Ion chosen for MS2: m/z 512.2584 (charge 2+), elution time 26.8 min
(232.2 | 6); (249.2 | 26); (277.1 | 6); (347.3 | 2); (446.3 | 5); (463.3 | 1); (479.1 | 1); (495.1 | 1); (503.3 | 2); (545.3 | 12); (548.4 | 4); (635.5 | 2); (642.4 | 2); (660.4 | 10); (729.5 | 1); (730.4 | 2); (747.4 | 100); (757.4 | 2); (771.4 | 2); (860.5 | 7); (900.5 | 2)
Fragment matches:
  232.2 y2
  347.3 y3
  446.3 y4
  545.3 y5
  660.4 y6
  747.4 y7
  860.5 y8
  277.1 b2
  642.4 y6-18
  249.2 a2
Shortlist:
* YISDVVDGR | very strong, 99%
Modified residues: none
Precursor error: -1.0 ppm
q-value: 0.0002

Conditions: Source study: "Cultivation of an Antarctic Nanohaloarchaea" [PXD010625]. The proteins were cleaved with trypsin. The instrument was Orbitrap Fusion Lumos. The fragment scans are low resolution (about ±0.5 m/z).